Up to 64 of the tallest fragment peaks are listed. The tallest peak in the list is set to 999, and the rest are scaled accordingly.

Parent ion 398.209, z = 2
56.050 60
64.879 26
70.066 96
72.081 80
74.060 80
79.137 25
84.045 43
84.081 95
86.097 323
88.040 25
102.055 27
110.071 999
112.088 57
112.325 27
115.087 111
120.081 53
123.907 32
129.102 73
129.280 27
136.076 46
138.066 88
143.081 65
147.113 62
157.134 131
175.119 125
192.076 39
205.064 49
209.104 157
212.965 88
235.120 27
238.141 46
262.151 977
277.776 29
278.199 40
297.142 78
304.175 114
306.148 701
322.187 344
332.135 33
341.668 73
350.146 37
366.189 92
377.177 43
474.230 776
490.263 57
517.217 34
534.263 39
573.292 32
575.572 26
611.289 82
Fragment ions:
m/z 175.119: y1
m/z 262.151: y2
m/z 377.177: y3
m/z 474.230: y4
m/z 611.289: y5
m/z 306.148: y5(2+)
m/z 341.668: y6(2+)
m/z 322.187: b3
m/z 534.263: b5
m/z 297.142: y5-H2O(2+)
m/z 304.175: b3-H2O
m/z 157.134: a2
m/z 209.104: int(AH)
m/z 235.120: int(HP)
m/z 350.146: int(HPD)
m/z 70.066: P immonium
m/z 86.097: L/I immonium
m/z 88.040: D immonium
m/z 110.071: H immonium
m/z 112.088: R-NH3 immonium
Hits:
- LAHPDSR [firm]
Modified residues: none | Explained intensity: 77% | Observed mass: 794.403 Da

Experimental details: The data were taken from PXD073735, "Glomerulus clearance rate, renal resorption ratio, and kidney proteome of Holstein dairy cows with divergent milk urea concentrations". Sample species: Bos taurus. Conditions of this sample: strain: German Holstein; material: kidney cortex and medulla; medium: total mixed ration, 15% crude protein. The digesting enzyme was trypsin. The measurements were made on Q Exactive HF.